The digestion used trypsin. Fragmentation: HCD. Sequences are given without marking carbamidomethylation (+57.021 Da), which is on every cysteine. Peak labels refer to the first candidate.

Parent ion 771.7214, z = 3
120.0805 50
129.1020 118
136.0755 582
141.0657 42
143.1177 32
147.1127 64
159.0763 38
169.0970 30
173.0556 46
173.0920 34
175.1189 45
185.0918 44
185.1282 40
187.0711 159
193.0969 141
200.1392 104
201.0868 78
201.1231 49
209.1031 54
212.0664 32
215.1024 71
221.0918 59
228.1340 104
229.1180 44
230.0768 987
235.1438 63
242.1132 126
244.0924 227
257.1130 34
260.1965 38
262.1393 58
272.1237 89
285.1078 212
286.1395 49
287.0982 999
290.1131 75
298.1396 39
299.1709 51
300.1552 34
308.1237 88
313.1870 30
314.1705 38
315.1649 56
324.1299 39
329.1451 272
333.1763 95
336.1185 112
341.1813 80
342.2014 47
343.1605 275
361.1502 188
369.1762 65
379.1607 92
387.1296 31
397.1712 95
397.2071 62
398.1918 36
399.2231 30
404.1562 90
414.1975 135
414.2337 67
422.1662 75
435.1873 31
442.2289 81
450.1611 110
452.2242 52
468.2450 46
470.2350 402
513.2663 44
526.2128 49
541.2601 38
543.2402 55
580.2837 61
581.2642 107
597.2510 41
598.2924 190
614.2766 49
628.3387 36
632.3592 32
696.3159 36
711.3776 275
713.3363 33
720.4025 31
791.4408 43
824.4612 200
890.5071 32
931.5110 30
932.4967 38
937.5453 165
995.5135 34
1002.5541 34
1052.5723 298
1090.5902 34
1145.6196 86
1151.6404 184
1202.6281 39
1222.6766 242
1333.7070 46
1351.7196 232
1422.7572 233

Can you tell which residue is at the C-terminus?
Lysine [K].

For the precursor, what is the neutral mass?
Neutral mass = 3 × (m/z − 1.00728) = 2312.142 Da.

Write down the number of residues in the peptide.
Peptide length = 21 residues.

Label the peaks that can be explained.
147.1127 [y1]; 262.1393 [y2]; 333.1763 [y3]; 470.2350 [y4]; 598.2924 [y5]; 711.3776 [y6]; 824.4612 [y7]; 937.5453 [y8]; 1052.5723 [y9]; 1151.6404 [y10]; 1222.6766 [y11]; 1351.7196 [y12]; 1422.7572 [y13]; 932.4967 [y17^2]; 230.0768 [b2]; 287.0982 [b3]; 450.1611 [b4]; 129.1020 [y1-18]; 315.1649 [y3-18]; 452.2242 [y4-18]; 580.2837 [y5-18]; 581.2642 [y5-17]; 1333.7070 [y12-18]; 212.0664 [b2-18]; 422.1662 [a4]; 159.0763 [internal AD-28]; 173.0556 [internal DG]; 173.0920 [internal AE-28]; 185.1282 [internal LA]; 187.0711 [internal AD]; 193.0969 [internal GY-28]; 200.1392 [internal NL-28]; 201.0868 [internal AE]; 201.1231 [internal DL-28]; 209.1031 [internal HA]; 215.1024 [internal VD]; 221.0918 [internal GY]; 228.1340 [internal NL]; 229.1180 [internal DL]; 272.1237 [internal AEA]; 286.1395 [internal AVD]; 299.1709 [internal NLA]; 300.1552 [internal EAV]; 314.1705 [internal LAE]; 324.1299 [internal HAD]; 329.1451 [internal VDN]; 336.1185 [internal DGY]; 342.2014 [internal DLL]; 343.1605 [internal DNL]; 399.2231 [internal AVDL]; 414.1975 [internal DNLA]; 435.1873 [internal DGYV]; 442.2289 [internal VDNL]; 136.0755 [imm(Y)]

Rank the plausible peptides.
- [+43.0058]-ADGYVDNLAEAVDLLLQHADK: very high, 99%